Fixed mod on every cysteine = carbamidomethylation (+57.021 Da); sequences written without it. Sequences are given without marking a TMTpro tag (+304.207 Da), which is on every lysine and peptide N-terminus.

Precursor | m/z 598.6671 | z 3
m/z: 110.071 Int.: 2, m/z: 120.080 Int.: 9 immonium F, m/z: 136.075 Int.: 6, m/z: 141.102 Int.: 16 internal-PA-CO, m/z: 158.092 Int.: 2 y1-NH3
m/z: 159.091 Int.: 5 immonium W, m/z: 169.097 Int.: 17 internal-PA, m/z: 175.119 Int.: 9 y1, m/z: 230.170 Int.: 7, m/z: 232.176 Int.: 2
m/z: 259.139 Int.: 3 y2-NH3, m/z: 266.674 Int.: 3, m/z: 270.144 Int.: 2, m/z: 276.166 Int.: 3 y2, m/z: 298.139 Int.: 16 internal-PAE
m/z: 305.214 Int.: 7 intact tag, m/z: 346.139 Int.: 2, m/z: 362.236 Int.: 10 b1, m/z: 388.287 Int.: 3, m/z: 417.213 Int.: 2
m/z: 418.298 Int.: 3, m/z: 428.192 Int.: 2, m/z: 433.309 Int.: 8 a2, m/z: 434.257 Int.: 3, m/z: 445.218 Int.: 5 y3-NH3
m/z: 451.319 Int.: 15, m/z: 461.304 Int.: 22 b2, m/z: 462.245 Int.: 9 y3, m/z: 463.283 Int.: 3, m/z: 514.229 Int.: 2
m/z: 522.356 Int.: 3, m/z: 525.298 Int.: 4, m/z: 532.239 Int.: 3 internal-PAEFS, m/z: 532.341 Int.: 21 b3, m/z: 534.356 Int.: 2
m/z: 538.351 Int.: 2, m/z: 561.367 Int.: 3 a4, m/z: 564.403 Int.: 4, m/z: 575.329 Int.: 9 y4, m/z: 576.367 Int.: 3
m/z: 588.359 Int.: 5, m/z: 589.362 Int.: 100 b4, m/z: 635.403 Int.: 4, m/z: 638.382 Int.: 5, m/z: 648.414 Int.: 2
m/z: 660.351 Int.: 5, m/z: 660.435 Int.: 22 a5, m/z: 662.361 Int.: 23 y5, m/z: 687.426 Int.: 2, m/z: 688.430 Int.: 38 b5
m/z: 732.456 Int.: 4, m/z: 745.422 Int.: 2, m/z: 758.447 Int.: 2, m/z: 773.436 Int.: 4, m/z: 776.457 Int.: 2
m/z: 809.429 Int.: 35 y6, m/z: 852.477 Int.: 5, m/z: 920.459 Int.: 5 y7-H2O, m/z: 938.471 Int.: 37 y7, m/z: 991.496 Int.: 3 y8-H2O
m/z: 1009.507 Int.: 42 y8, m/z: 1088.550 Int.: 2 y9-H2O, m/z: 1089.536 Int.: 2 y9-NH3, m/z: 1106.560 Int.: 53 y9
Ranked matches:
* GVAGVPAEFSIWTR (99%)
Formula: C77[13C]7H129N19[15N]2O22 | Calculated monoisotopic mass: 1792.9797 Da | Precursor mass error: -0.1 ppm | Backbone bonds with an ion: 13 of 13 | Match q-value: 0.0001 | Taxon: Mus musculus | Observed mass: 1792.979 Da | Residues the ladder does not order: none

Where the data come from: Sample source (organism): Mus musculus. Conditions of this sample: material: chondrocytes; extract: total protein (unenriched); fraction: 11. The digestion used trypsin. Spectra from Orbitrap Fusion Lumos.